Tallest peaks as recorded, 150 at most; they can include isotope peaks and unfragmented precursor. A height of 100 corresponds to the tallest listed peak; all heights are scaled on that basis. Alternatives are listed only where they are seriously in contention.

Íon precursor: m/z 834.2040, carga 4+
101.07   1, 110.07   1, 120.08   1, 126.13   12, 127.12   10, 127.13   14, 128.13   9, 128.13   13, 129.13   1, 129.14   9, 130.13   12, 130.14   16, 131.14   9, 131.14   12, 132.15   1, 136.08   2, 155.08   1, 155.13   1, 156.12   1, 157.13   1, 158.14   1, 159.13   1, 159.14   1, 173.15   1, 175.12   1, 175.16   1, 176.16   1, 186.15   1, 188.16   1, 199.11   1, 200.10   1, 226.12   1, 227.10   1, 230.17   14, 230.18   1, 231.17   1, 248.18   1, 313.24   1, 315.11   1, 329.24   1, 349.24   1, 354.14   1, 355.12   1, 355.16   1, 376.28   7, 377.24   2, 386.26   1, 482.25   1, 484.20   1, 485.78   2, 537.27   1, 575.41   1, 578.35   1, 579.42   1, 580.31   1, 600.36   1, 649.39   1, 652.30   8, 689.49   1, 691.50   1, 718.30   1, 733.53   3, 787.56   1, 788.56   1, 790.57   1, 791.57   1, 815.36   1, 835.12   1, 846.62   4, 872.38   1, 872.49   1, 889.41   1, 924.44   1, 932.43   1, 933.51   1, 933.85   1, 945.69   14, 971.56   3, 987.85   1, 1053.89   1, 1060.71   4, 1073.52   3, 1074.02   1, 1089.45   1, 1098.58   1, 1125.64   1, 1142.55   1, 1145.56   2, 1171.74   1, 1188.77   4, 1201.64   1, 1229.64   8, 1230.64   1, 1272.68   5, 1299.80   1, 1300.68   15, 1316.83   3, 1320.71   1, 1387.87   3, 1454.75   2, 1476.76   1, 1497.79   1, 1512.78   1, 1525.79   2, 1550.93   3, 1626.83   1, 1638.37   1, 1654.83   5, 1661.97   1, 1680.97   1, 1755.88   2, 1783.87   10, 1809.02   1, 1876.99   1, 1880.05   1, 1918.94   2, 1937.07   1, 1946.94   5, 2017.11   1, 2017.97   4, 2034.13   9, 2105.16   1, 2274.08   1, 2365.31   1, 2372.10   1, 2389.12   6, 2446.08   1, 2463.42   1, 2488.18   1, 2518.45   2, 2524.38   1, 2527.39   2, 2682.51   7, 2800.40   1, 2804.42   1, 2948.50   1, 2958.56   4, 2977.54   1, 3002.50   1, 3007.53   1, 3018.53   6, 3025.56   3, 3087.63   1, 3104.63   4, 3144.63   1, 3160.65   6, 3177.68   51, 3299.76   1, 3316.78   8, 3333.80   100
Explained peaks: imm. Q at 101.07 | imm. F at 120.08 | reporter at 126.13 | reporter at 127.12 | reporter at 127.13 | reporter at 128.13 | reporter at 128.13 | reporter at 129.13 | reporter at 129.14 | reporter at 130.13 | reporter at 130.14 | reporter at 131.14 | reporter at 131.14 | reporter iso1 at 132.15 | imm. Y at 136.08 | internal-APG at 226.12 | intact tag at 230.17 | intact tag iso1 at 231.17 | a1 at 349.24 | internal-PGAE at 355.16 | y1 at 376.28 | b1 at 377.24 | internal-PGAEE at 484.20 | b2 at 537.27 | internal-YGK(tmt) at 578.35 | internal-YGK(tmt)A at 649.39 | b3 at 652.30 | y2 at 733.53 | b4 at 815.36 | y3 at 846.62 | b5 at 872.38 | y4 at 945.69 | y5 at 1060.71 | b15^2+ at 1073.52 | b15^2+ iso1 at 1074.02 | y6-NH3 at 1171.74 | y6 at 1188.77 | a6 at 1201.64 | b6 at 1229.64 | b6 iso1 at 1230.64 | a7 at 1272.68 | y7-NH3 at 1299.80 | b7 at 1300.68 | y7 at 1316.83 | y8 at 1387.87 | b9 at 1454.75 | a10 at 1497.79 | b10 at 1525.79 | y9 at 1550.93 | a11 at 1626.83 | b11 at 1654.83 | y10-H2O at 1661.97 | a12 at 1755.88 | b12 at 1783.87 | y11 at 1809.02 | y12 at 1880.05 | a13 at 1918.94 | y13 at 1937.07 | b13 at 1946.94 | y14-NH3 at 2017.11 | b14 at 2017.97 | y14 at 2034.13 | y15 at 2105.16 | b16 at 2274.08 | b17-NH3 at 2372.10 | b17 at 2389.12 | b18 at 2488.18 | y18 at 2682.51 | parent at 3333.80
Likeliest peptide: (tmt)-FC(cam)DYGK(tmt)APGAEEYAQQDVLK(tmt)K(tmt)
Probability correct: 0.99
PTMs: a TMT 6/10/11-plex tag on the N-terminus, carbamidomethylation on C2, a TMT 6/10/11-plex tag on K6, a TMT 6/10/11-plex tag on K20 and a TMT 6/10/11-plex tag on K21
Formula: C139[13C]16H241N31[15N]4O43S
Precursor error: -0.5 ppm
Bonds covered: 20 of 20
Residues the ladder does not order: none

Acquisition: This sample is of Homo sapiens origin. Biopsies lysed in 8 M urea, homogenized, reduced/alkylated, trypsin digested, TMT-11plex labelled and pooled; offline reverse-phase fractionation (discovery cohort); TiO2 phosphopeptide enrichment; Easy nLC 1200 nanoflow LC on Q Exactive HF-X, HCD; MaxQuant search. The protease here was trypsin. Measured on Q Exactive HF-X. Charge deconvolution was applied to those fragments whose charge was readable.